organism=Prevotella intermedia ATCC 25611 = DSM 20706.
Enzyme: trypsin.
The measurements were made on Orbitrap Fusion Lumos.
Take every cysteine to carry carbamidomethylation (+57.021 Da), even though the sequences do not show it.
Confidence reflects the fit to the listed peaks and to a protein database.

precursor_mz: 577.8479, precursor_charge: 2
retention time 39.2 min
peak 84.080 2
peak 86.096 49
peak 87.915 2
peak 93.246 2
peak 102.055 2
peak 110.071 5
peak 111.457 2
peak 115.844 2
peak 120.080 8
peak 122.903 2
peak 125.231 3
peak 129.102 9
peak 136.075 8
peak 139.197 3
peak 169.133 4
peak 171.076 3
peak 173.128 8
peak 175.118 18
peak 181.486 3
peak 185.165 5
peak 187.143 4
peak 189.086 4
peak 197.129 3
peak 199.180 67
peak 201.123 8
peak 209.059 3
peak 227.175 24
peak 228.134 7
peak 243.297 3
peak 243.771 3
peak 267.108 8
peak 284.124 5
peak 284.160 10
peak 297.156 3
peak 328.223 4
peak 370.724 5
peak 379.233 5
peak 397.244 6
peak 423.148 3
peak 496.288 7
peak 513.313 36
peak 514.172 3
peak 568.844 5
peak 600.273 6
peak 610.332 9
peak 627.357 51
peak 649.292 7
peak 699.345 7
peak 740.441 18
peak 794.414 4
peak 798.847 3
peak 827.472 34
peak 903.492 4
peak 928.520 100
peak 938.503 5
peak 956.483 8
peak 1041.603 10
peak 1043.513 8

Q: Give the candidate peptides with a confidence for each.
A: LLTSINPLQR
Posterior probability: 99%
Other candidates: n/a

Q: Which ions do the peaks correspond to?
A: L/I immonium = 86.096, TS-H2O internal = 171.076, y1 = 175.118, TS internal = 189.086, a2 = 199.180, b2 = 227.175, IN internal = 228.134, b3 = 328.223, y6++ = 370.724, b4-H2O = 397.244, y4-NH3 = 496.288, y4 = 513.313, parent-H2O++ = 568.844, y5-NH3 = 610.332, y5 = 627.357, y6 = 740.441, y7 = 827.472, y8 = 928.520, y9 = 1041.603
Probable co-eluting peptide: LSGSIVYFDR (2+), giving b2 = 201.123, y4 = 600.273, y5 = 699.345, y8 = 956.483, y9 = 1043.513